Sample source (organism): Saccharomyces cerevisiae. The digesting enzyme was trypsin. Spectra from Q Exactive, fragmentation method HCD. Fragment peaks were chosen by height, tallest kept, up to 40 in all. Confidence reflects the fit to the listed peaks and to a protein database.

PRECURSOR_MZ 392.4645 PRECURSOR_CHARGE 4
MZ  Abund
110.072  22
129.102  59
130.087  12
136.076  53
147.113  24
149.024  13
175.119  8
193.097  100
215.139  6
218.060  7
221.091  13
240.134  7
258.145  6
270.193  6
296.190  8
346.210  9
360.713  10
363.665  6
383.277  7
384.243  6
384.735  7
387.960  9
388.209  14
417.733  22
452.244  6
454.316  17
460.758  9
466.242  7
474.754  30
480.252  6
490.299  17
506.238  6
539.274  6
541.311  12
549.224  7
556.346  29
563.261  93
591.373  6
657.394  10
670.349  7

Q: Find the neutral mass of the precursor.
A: A neutral mass of 1565.829 Da follows from (m/z − 1.00728) × 4.

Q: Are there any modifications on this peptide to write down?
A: No, none to report.

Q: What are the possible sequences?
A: RLLAHENNESQKK
Certainty: secure, 99%
Runners-up: n/a

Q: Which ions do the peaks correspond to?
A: imm(H) = 110.072, y1-H2O = 129.102, y1-NH3 = 130.087, y1 = 147.113, b2 = 270.193, b5++ = 296.190, b6++ = 360.713, b3 = 383.277, precursor-H2O++++ = 387.960, precursor-NH3++++ = 388.209, b7++ = 417.733, b4 = 454.316, b8-NH3++ = 466.242, b8++ = 474.754, y4 = 490.299, b9++ = 539.274, b5 = 591.373

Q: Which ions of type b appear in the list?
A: b2, b3, b4, b5, b6, b7, b8 and b9.

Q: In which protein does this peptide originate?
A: Sister chromatid cohesion protein PDS5 (PDS5, Q04264), residues 1197 to 1209.

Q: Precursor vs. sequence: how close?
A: The theoretical value, m/z 392.4641, yields a relative error of +1.0 ppm.

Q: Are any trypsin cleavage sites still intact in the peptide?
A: 2, C-terminal to R1 and K12.